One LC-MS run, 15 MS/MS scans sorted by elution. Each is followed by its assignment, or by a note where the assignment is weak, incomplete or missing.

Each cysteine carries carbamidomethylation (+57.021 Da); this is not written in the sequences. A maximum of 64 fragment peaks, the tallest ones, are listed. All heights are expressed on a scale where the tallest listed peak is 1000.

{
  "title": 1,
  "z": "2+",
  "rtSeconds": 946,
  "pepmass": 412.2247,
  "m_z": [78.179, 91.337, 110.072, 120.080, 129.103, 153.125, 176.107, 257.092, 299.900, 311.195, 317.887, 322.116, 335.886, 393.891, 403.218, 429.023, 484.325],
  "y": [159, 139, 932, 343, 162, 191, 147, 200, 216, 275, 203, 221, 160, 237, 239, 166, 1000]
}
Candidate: SDHPLVR (0.90)
Error: +0.1 ppm
Cleavages seen: 2 of 6
Order not shown by the fragments: S1-D2, P4-R7
Matched peaks: 110.072: H immonium; 311.195: y5++; 322.116: b3-H2O; 403.218: precursor-H2O++; 484.325: y4

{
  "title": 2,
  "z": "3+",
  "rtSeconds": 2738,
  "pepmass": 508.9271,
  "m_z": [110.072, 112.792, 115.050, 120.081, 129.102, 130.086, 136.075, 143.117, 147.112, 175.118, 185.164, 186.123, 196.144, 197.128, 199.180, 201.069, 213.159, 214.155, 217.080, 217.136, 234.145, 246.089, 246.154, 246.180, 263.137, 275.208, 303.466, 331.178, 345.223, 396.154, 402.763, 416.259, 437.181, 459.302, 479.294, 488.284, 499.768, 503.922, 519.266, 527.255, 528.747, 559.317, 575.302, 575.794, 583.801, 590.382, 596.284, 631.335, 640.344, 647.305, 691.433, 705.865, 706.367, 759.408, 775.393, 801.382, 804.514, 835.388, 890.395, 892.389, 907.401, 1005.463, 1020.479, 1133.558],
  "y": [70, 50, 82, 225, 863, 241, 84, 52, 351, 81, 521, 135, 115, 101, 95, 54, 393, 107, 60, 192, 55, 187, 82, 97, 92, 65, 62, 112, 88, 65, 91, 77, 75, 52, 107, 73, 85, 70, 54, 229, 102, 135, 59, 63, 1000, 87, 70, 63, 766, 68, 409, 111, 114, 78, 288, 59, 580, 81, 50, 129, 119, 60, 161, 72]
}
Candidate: GGMILCREEFGKK (0.99)
Error: +0.4 ppm
Cleavages seen: 7 of 12
Order not shown by the fragments: C6-E9, F10-G11
Matched peaks: 115.050: b2; 120.081: F immonium; 129.102: y1-H2O; 130.086: y1-NH3; 147.112: y1; 246.089: b3; 275.208: y2; 479.294: y4; 527.255: y8++; 583.801: y9++; 631.335: y10-H2O++; 640.344: y10++; 705.865: y11++; 706.367: y11++ M+1

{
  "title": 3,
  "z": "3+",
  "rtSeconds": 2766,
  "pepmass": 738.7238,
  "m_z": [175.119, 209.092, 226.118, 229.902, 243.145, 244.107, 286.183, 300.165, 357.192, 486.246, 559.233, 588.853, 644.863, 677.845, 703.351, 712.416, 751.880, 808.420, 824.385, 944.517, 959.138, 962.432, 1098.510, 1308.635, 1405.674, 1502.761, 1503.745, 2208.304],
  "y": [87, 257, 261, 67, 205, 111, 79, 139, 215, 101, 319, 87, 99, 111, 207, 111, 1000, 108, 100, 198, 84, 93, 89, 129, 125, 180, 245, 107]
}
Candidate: NKGWLIPPPLHHHKPQEGE (0.99)
Error: +0.1 ppm
Cleavages seen: 10 of 18
Order not shown by the fragments: N1-K2, P9-L10, H13-K14, P15-E19
Matched peaks: 226.118: b2-NH3; 243.145: b2; 244.107: int. GW; 300.165: b3; 357.192: int. GWL; 486.246: b4; 559.233: y5; 703.351: y12++; 712.416: b6; 751.880: y13++; 808.420: y14++; 824.385: y7; 1098.510: y9; 1308.635: y11; 1405.674: y12; 1502.761: y13

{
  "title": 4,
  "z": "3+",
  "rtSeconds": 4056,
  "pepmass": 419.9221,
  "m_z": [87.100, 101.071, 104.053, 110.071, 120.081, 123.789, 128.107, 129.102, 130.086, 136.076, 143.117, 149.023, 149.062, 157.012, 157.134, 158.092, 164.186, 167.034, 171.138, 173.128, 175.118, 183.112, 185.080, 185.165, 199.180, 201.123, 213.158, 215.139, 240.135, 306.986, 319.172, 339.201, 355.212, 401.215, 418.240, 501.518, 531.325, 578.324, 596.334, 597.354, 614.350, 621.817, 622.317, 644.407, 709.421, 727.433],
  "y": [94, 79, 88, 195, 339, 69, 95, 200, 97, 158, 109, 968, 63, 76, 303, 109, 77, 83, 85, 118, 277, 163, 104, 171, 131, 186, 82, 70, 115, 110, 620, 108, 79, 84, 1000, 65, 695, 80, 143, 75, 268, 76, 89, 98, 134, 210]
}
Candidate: EKGVSLIIVGSR (0.90)
Error: -0.6 ppm
Cleavages seen: 5 of 11
Order not shown by the fragments: E1-L6, G10-S11
Matched peaks: 158.092: y1-NH3; 173.128: int. SL-CO; 175.118: y1; 183.112: int. SL-H2O; 185.165: int. IV-CO; 201.123: int. SL; 213.158: int. IV; 240.135: b2-H2O; 319.172: y3; 355.212: b7-H2O++; 401.215: y4-NH3; 418.240: y4; 531.325: y5; 596.334: b6-H2O; 614.350: b6; 644.407: y6; 709.421: b7-H2O; 727.433: b7

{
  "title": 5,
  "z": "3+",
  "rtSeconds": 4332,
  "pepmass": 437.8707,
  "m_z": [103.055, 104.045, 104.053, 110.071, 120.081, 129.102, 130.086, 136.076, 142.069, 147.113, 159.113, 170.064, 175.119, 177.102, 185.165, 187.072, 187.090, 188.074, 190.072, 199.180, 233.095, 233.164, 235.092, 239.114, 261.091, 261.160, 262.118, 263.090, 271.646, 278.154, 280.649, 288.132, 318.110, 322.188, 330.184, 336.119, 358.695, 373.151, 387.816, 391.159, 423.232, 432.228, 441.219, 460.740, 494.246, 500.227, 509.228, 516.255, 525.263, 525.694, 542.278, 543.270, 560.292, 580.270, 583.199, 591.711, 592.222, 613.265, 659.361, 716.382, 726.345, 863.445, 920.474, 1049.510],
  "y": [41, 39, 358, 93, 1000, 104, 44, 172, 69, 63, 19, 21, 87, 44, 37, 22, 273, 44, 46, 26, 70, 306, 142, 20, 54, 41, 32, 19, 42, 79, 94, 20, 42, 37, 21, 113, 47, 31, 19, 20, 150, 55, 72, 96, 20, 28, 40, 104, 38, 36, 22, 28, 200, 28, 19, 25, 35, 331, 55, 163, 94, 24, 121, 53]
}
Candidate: MMEGFGVHTFR (0.99)
Error: +0.2 ppm
Cleavages seen: 9 of 10
Order not shown by the fragments: none
Matched peaks: 104.053: M immonium; 110.071: H immonium; 120.081: F immonium; 175.119: y1; 187.072: int. EG; 233.095: int. ME-CO; 235.092: a2; 239.114: int. HT; 261.091: int. ME; 262.118: int. GFG; 263.090: b2; 271.646: y4-H2O++; 280.649: y4++; 318.110: int. MEG; 322.188: y2; 330.184: y5++; 358.695: y6++; 391.159: int. EGFG; 423.232: y3; 432.228: y7++; 460.740: y8++; 516.255: y9-H2O++; 525.263: y9++; 542.278: y4-H2O; 543.270: y4-NH3; 560.292: y4; 659.361: y5; 716.382: y6; 863.445: y7; 920.474: y8; 1049.510: y9

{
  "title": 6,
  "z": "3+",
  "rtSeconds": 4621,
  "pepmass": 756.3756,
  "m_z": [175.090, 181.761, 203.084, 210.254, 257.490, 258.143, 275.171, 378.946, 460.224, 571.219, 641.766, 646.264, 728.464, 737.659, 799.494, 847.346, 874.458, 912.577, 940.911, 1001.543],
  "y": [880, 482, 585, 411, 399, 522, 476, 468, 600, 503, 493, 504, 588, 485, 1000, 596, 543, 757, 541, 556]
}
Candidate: AMKEYHSM(ox)M(ox)VDIAVQLIQK (0.80)
Matched peaks: 175.090: a2; 203.084: b2; 258.143: y2-NH3; 275.171: y2; 460.224: b4; 571.219: b9++; 728.464: y6; 799.494: y7; 912.577: y8

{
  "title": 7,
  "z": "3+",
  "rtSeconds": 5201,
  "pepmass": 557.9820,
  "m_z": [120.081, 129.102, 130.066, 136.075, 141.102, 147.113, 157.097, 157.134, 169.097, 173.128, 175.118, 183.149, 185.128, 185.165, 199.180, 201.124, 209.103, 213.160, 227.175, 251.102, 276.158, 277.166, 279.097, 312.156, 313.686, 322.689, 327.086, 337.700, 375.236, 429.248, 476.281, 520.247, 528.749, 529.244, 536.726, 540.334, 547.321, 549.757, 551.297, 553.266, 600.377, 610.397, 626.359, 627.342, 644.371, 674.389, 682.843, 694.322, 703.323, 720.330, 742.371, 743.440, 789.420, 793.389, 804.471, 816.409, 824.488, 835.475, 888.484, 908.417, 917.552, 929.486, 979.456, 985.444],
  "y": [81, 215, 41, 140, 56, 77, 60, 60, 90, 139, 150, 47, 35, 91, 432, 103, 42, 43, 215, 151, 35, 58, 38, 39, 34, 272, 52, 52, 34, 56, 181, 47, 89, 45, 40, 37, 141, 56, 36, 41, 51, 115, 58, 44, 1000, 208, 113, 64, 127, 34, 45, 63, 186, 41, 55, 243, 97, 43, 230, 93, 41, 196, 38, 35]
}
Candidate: SKLDGSDILVPATLSR (0.98)
Error: +2.3 ppm
Cleavages seen: 8 of 15
Order not shown by the fragments: S1-D7, L14-S15
Matched peaks: 175.118: y1; 313.686: y6-H2O++; 322.689: y6++; 375.236: y3; 476.281: y4; 547.321: y5; 626.359: y6-H2O; 627.342: y6-NH3; 644.371: y6; 703.323: b7; 743.440: y7; 816.409: b8; 929.486: b9

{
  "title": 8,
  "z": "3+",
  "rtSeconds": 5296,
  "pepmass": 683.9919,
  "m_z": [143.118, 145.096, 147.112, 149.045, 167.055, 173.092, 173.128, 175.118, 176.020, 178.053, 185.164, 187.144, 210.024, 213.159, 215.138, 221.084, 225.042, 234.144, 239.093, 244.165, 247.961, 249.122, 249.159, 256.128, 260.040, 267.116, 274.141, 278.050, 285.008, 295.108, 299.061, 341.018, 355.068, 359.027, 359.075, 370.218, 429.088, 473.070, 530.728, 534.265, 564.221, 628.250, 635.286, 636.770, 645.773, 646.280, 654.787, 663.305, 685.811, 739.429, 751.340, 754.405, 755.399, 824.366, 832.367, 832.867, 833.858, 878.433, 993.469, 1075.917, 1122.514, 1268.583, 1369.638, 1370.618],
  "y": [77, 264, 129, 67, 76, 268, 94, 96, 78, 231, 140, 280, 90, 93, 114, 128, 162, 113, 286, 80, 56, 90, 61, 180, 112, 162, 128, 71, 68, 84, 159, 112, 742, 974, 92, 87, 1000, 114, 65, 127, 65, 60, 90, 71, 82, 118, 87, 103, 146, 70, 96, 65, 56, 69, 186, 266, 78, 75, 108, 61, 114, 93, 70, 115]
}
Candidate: TATIYMTFENSKEWNSK (0.99)
Error: +1.2 ppm
Cleavages seen: 10 of 16
Order not shown by the fragments: T1-A2, Y5-M6, F8-N10, S11-K12, W14-N15
Matched peaks: 145.096: a2; 147.112: y1; 173.092: b2; 234.144: y2; 256.128: b3-H2O; 274.141: b3; 534.265: y4; 646.280: y5-NH3; 663.305: y5; 685.811: b12-NH3++; 832.367: y13++; 832.867: y13++ M+1; 878.433: y7; 1268.583: y10; 1369.638: y11; 1370.618: b12-NH3

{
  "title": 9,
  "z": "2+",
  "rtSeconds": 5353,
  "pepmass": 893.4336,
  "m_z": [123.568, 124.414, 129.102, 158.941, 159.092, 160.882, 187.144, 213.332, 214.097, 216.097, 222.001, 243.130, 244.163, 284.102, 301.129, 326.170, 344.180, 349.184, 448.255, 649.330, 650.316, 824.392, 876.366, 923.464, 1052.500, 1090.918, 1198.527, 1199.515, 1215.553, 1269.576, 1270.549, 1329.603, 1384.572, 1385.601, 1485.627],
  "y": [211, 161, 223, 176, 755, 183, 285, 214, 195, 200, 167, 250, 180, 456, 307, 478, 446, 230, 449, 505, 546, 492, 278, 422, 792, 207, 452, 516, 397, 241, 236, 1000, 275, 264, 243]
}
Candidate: LETINYEVTCTISSR (0.90)
Error: -4.9 ppm
Cleavages seen: 8 of 14
Order not shown by the fragments: L1-E2, T9-I12, S13-R15
Matched peaks: 243.130: b2; 326.170: b3-H2O; 344.180: b3; 349.184: y3; 824.392: y7; 923.464: y8; 1052.500: y9; 1198.527: y10-NH3; 1215.553: y10; 1329.603: y11

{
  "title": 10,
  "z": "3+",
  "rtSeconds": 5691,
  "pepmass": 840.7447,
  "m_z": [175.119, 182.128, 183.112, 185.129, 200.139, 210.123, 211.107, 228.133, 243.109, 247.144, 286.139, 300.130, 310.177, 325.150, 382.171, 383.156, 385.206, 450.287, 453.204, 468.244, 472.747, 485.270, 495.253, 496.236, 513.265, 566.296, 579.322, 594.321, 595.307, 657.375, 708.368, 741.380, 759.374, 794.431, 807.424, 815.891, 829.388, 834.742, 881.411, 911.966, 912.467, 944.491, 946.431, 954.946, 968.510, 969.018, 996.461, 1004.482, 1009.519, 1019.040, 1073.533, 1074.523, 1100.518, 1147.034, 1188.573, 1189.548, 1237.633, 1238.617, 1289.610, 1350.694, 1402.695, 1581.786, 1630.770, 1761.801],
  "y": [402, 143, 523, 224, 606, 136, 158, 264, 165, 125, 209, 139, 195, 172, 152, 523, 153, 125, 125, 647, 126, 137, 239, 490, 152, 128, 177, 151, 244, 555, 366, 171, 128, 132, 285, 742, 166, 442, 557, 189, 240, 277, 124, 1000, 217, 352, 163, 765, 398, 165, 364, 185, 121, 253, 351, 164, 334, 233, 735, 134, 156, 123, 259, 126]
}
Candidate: QVDGIVFMGGNITDEHVEEFKR (0.99)
Error: +0.3 ppm
Cleavages seen: 16 of 21
Order not shown by the fragments: Q1-V2, D3-I5, F20-K21
Matched peaks: 175.119: y1; 200.139: a2; 210.123: b2-H2O; 211.107: b2-NH3; 228.133: b2; 247.144: int. VF; 286.139: int. DGI; 325.150: b3-H2O; 382.171: b4-H2O; 383.156: b4-NH3; 385.206: int. VDGI; 450.287: y3; 472.747: y7++; 485.270: a5; 495.253: b5-H2O; 496.236: b5-NH3; 513.265: b5; 579.322: y4; 594.321: b6-H2O; 595.307: b6-NH3; 708.368: y5; 741.380: b7-H2O; 807.424: y6; 815.891: y14++; 834.742: precursor-H2O+++; 881.411: y15++; 944.491: y7; 946.431: y16-NH3++; 954.946: y16++; 1004.482: b10; 1073.533: y8; 1100.518: b11-H2O; 1147.034: y20++; 1188.573: y9; 1289.610: y10; 1402.695: y11; 1630.770: y14; 1761.801: y15

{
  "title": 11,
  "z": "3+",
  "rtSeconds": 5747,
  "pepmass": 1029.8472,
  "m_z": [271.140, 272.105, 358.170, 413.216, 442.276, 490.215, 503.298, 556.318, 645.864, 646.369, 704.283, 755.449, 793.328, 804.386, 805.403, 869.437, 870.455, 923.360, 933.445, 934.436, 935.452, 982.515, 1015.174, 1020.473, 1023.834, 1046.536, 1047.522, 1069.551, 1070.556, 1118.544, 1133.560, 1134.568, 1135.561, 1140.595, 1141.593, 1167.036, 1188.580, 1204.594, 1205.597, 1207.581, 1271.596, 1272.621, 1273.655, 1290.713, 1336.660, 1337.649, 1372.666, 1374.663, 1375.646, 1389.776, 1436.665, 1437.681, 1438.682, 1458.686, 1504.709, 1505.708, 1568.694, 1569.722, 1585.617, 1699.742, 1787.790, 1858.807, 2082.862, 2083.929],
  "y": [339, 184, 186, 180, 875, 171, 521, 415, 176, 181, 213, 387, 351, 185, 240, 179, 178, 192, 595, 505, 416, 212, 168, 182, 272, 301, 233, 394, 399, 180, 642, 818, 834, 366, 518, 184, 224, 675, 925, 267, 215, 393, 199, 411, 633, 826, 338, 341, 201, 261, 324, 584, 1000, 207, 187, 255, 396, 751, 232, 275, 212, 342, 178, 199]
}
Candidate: APDFTRFEASCTSDIVGIDHLTHTLKR (0.60)
Matched peaks: 503.298: y8++; 645.864: y11++; 646.369: y11++ M+1; 755.449: y6; 793.328: b14++; 1023.834: precursor-H2O+++; 1118.544: y20-NH3++; 1167.036: b21++; 1290.713: y11; 1389.776: y12
Further peaks fit a co-eluting peptide: AQASMMTMASLEM(ox)TNPAVR (2+), giving 271.140: b3; 358.170: b4; 442.276: y4; 556.318: y5; 933.445: y8; 1133.560: y10; 1204.594: y11

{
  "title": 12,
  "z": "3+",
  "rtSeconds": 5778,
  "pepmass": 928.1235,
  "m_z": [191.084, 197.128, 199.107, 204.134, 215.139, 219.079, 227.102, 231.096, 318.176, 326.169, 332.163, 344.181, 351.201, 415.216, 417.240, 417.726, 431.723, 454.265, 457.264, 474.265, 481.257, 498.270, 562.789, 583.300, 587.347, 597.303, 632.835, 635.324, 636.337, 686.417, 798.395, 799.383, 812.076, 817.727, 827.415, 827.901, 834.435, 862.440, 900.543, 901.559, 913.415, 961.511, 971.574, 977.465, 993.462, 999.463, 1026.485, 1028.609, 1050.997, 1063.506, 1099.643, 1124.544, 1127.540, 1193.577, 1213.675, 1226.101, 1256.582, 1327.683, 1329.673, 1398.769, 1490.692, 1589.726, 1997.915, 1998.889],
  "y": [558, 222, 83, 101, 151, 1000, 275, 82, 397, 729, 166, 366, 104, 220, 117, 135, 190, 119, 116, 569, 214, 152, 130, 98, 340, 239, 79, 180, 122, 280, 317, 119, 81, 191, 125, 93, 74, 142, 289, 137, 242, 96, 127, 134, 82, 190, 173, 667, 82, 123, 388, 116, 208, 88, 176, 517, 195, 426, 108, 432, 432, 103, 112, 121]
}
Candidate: SMLPEVKPSSHVYAETIDYHFFGK (0.99)
Error: +0.5 ppm
Cleavages seen: 15 of 23
Order not shown by the fragments: S1-M2, P4-V6, P8-H11, Y13-A14, G23-K24
Matched peaks: 191.084: a2; 204.134: y2; 219.079: b2; 326.169: int. PEV; 332.163: b3; 351.201: y3; 415.216: int. AETI; 454.265: int. PEVK; 498.270: y4; 597.303: b11++; 635.324: y5; 798.395: y6; 817.727: y21+++; 913.415: y7; 999.463: y17++; 1026.485: y8; 1063.506: y18++; 1127.540: y9; 1193.577: b11; 1226.101: y21++; 1256.582: y10; 1490.692: y12; 1589.726: y13; 1997.915: y17
Further peaks fit a co-eluting peptide: ITEIANNAGATIVIGVGGGK (2+), giving 215.139: b2; 318.176: y4; 344.181: b3; 417.240: y5; 457.264: b4; 474.265: y6; 587.347: y7; 686.417: y8; 827.415: b8; 900.543: y10; 1028.609: y12; 1099.643: y13; 1398.769: y16

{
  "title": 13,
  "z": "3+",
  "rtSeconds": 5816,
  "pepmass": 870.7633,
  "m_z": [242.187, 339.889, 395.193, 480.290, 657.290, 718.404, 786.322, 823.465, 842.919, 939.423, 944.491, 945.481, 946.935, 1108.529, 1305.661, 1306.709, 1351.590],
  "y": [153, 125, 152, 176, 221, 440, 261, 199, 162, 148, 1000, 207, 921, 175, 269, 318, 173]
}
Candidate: LKYELAPPEAFDEYPEWEAKGK (0.60)
Matched peaks: 242.187: b2; 718.404: b6; 944.491: y8; 946.935: b16++; 1351.590: y11

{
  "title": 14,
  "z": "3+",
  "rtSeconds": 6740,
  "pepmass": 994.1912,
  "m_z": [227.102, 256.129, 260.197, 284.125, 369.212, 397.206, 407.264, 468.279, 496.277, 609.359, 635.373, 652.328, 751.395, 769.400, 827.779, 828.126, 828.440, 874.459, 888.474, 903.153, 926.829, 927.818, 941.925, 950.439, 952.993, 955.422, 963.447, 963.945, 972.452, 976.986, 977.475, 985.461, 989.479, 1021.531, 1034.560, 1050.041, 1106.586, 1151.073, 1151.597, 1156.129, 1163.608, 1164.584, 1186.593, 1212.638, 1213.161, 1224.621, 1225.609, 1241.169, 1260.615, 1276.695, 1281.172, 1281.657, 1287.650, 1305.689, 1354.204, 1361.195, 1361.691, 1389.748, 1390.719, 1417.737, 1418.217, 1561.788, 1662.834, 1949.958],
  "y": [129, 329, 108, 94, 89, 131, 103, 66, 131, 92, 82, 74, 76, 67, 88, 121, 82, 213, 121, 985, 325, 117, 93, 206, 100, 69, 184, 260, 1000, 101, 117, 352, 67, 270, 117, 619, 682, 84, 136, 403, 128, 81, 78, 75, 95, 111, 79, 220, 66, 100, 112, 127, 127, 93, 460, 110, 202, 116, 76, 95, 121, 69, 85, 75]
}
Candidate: TTAPEGLVLGHEITGEVIEAGRDVEFIK (0.99)
Error: -1.2 ppm
Cleavages seen: 18 of 27
Order not shown by the fragments: I13-V17, A20-D23, V24-E25
Matched peaks: 227.102: int. PE; 256.129: b3-H2O; 260.197: y2; 284.125: int. PEG; 397.206: int. PEGL; 407.264: y3; 496.277: int. PEGLV; 609.359: int. PEGLVL; 635.373: y5; 652.328: b7-H2O; 751.395: b8-H2O; 769.400: b8; 888.474: y16++; 903.153: y25+++; 926.829: y26+++; 952.993: y17++; 1021.531: y18++; 1034.560: y9; 1050.041: y19++; 1106.586: y20++; 1156.129: y21++; 1163.608: y10; 1164.584: b23-H2O++; 1212.638: y22++; 1241.169: y23++; 1276.695: y11; 1287.650: b25++; 1305.689: y24++; 1354.204: y25++; 1361.195: b26++; 1361.691: b26++ M+1; 1389.748: y26++; 1417.737: b27++

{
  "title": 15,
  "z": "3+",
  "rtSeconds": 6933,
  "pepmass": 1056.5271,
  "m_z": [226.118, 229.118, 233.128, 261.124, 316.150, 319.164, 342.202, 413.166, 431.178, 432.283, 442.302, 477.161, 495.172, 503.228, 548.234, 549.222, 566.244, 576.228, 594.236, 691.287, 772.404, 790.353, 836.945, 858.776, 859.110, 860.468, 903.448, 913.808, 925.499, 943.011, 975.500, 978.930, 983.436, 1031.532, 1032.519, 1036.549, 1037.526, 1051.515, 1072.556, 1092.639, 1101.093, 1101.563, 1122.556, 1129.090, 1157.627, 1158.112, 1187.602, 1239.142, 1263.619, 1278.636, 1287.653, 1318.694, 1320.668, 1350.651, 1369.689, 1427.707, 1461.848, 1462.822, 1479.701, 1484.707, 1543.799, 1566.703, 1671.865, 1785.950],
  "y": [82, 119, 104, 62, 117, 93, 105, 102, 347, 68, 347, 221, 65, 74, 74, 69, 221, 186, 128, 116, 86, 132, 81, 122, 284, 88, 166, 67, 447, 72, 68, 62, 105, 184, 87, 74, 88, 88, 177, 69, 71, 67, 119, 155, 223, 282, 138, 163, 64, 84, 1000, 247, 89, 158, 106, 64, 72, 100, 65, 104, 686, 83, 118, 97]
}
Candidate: TVDDYPYGGGAGMVLKPQPVFDAVEELTAK (0.90)
Error: +2.0 ppm
Cleavages seen: 14 of 29
Order not shown by the fragments: T1-D3, G9-A11, G12-L15, P17-Q18, P19-V20, A23-E26, L27-K30
Matched peaks: 226.118: int. PQ; 229.118: int. VE; 233.128: int. YP-CO; 261.124: int. YP; 316.150: b3; 413.166: b4-H2O; 431.178: b4; 432.283: y4; 503.228: int. PYGGGA; 566.244: a5; 576.228: b5-H2O; 594.236: b5; 691.287: b6; 772.404: y14++; 860.468: y8; 975.500: y9; 1036.549: y19++; 1122.556: y10; 1129.090: y22++; 1157.627: y23++; 1239.142: y24++; 1287.653: y25++; 1318.694: y12; 1543.799: y14; 1671.865: y15

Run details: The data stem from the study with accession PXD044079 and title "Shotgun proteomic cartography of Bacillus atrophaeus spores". Species of origin: Bacillus atrophaeus ATCC 9372. Recorded for this sample: strain: ATCC 9372; material: spores; extract: SDS-PAGE single band, trypsin digest. Digestion was done with trypsin. Acquired on Q Exactive HF.